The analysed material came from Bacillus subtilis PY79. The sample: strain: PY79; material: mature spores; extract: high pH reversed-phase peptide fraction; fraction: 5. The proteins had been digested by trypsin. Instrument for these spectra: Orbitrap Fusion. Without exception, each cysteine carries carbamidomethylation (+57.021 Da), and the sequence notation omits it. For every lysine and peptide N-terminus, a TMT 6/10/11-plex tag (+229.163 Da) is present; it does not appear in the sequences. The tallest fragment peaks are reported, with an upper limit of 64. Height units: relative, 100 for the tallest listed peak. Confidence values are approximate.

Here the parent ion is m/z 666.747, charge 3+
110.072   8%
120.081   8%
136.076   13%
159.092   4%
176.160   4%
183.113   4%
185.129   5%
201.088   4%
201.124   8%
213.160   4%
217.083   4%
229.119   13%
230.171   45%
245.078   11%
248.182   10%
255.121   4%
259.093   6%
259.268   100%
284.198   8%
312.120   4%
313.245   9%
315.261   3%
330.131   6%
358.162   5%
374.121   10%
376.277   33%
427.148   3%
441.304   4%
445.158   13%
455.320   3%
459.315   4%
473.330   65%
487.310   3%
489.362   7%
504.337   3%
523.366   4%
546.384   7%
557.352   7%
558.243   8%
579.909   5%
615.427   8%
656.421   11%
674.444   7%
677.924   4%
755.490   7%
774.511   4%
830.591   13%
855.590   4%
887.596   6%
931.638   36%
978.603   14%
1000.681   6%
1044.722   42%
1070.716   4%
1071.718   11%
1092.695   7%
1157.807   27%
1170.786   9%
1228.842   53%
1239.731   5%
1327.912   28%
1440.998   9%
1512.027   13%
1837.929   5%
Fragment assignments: y1 +K at 376.277 | y2 +I at 489.362 | y4 +GQ at 674.444 | b3 +DVI at 557.352 | b4 +V at 656.421 | b5 +V at 755.490 | cleaved tag at 230.171
Proposed peptides:
1) DVIVVLTNLQGQIK - fairly confident, 90%
Modified residues: only the fixed ones; Theoretical neutral mass: 1997.2291 Da; Intensity explained: 15%; Bonds covered: 6 of 13; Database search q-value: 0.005; Precursor neutral mass: 1997.219 Da; Residues the ladder does not order: D1-I3, L6-Q10, G11-Q12